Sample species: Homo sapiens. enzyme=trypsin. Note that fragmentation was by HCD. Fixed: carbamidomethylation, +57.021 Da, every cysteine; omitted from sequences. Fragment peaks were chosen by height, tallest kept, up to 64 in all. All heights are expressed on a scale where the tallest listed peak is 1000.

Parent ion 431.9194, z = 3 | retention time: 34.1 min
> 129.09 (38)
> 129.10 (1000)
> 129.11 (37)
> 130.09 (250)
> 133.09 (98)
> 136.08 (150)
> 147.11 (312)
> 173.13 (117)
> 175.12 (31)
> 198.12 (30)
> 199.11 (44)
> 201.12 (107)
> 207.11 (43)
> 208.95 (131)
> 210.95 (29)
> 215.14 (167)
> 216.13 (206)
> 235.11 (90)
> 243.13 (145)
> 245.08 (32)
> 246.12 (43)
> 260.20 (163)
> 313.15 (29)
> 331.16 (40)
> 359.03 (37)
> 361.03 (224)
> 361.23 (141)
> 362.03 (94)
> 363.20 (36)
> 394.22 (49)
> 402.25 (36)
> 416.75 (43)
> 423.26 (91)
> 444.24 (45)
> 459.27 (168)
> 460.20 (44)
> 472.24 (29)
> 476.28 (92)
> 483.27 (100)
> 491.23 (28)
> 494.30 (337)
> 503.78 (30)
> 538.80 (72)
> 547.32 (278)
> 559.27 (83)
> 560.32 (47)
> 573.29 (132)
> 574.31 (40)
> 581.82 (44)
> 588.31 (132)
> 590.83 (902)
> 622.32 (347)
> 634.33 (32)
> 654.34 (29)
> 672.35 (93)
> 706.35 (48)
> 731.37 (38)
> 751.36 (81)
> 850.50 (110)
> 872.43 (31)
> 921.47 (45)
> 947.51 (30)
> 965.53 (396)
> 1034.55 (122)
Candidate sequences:
  LSKDEVKAYLK [confident]
Modifications: none; Precursor mass error: +1.8 ppm; Protein's organism: Homo sapiens; Neutral mass: 1292.736 Da; Order not shown by the fragments: none
Fragment matches:
ion	m/z
y1-H2O	129.10
y10²⁺	590.83
y8	965.53
y4	494.30
y1	147.11
y9²⁺	547.32
y1-NH3	130.09
int. SK	216.13
y2	260.20
immonium Y	136.08
y6²⁺	361.23
b5	573.29
b9	1034.55
a2	173.13
y7	850.50
b2	201.12
y8²⁺	483.27
b6	672.35
y4-H2O	476.28
y3	423.26
int. AY	235.11
y9-NH3²⁺	538.80
y10³⁺	394.22
b4	444.24
int. SKDE	460.20
y10-H2O²⁺	581.82
y7-H2O²⁺	416.75
int. AY-CO	207.11
int. SKD	331.16
int. KAY	363.20
int. DE	245.08
int. SK-H2O	198.12
y8-H2O	947.51
int. KDEV	472.24
b6-H2O	654.34
int. SKD-H2O	313.15